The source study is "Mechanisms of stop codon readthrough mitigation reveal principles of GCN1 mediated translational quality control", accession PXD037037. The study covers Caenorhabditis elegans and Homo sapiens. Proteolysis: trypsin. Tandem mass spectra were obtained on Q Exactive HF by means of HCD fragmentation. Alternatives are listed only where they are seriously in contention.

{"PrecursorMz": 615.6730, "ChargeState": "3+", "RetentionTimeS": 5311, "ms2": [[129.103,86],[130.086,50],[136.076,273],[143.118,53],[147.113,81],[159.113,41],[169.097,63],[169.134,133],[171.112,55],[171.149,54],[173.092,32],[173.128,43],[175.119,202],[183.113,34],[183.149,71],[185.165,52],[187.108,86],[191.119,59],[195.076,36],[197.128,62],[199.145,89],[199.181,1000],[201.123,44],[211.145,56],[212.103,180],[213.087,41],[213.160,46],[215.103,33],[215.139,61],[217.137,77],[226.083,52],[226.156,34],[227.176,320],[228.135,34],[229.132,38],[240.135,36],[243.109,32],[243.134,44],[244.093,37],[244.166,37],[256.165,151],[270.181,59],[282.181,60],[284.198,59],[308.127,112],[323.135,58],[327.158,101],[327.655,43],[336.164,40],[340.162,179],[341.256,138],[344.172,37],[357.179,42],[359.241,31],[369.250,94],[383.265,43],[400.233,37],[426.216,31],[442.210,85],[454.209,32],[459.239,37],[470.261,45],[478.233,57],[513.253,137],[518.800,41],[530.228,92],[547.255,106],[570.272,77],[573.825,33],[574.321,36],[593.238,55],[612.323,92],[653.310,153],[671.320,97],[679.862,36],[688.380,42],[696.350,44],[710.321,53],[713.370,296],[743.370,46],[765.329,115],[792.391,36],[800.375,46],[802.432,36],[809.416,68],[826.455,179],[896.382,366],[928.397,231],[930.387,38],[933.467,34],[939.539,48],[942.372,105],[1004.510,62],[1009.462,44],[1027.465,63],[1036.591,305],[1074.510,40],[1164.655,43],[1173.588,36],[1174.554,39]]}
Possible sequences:
#1 ILENPNQPLITVSNHR 99%
Calculated monoisotopic mass: 1843.9904 Da; Mass error: +3.6 ppm; Matched intensity: 37%; Backbone bonds with an ion: 10 of 15; Order taken from the database: E3-N4, P5-N6, S13-H15
Interpreted peaks: 199.18 a2, 227.18 b2, 1036.59 y9, 713.37 y6, 175.12 y1, 340.16 int PNQ, 826.46 y7, 513.25 y4, 612.32 y5, 809.42 b7, 939.54 y8, 470.26 b4, 696.35 y6-NH3, 1164.66 y10, 688.38 y12 2+, 357.18 int LEN, 518.80 y9 2+, 679.86 y12-NH3 2+, 574.32 y10-NH3 2+, 792.39 b7-NH3, 573.83 y10-H2O 2+, 454.21 int NPNQ